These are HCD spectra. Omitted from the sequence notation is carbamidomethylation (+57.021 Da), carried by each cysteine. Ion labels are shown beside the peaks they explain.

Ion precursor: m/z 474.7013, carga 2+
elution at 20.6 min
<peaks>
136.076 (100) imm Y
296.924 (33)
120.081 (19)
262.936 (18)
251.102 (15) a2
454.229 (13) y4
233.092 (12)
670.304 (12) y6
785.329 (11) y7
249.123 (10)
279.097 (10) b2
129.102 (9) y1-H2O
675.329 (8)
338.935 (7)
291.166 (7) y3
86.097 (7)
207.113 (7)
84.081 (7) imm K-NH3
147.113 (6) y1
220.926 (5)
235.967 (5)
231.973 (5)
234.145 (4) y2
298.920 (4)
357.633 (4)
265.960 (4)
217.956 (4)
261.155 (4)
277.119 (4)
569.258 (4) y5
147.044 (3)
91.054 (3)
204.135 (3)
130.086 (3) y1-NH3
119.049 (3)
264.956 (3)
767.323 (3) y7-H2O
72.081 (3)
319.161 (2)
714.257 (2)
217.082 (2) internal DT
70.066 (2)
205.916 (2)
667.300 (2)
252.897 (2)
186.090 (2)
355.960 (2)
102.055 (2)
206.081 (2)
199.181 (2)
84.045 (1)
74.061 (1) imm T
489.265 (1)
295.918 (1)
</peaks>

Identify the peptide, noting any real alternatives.
YDTDYGSK
Confidence: very high